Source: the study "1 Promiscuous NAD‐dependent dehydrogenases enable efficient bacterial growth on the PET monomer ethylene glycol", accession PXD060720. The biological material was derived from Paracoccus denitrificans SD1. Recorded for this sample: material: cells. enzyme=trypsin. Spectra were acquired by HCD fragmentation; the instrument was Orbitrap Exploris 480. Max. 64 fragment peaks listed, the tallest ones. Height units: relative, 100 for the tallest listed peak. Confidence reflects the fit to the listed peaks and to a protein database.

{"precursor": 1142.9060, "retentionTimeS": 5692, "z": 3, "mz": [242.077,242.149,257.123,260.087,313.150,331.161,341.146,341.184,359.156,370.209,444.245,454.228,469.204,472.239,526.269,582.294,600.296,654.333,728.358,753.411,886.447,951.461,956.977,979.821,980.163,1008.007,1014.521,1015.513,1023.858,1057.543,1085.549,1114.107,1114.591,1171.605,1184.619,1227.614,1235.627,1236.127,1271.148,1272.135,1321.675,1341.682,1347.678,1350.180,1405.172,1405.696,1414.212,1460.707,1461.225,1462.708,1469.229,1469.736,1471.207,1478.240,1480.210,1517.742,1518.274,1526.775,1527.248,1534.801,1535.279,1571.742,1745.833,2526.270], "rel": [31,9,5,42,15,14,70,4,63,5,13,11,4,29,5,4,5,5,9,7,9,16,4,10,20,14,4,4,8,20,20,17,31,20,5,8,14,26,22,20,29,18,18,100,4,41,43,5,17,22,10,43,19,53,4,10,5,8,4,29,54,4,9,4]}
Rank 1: DGSVIQQGTAQDIVLRPADDYVANFVQHVDR (99%)
PTMs: none
Formula: C148H232N44O50
Calculated monoisotopic mass: 3425.6964 Da
Share of listed intensity explained: 71%
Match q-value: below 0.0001
Precursor neutral mass: 3425.696 Da
Fragment annotation:
526.27,y(4)
654.33,y(5)
1014.52,y(8)
1085.55,y(9)
1184.62,y(10)
1347.68,y(11)
1462.71,y(12)
1745.83,y(15)
951.46,y(16)^2+
1008.01,y(17)^2+
1057.54,y(18)^2+
1235.63,y(21)^2+
1271.15,y(22)^2+
1321.68,y(23)^2+
1350.18,y(24)^2+
1414.21,y(25)^2+
1478.24,y(26)^2+
260.09,b(3)
359.16,b(4)
472.24,b(5)
600.30,b(6)
728.36,b(7)
1341.68,y(24)-NH3^2+
1405.70,y(25)-NH3^2+
1469.23,y(26)-H2O^2+
1469.74,y(26)-NH3^2+
242.08,b(3)-H2O
341.15,b(4)-H2O
454.23,b(5)-H2O
582.29,b(6)-H2O
331.16,a(4)
444.25,a(5)
242.15,IQ internal
257.12,QQ internal
370.21,IQQ internal
1236.13,y(21)^2+ iso1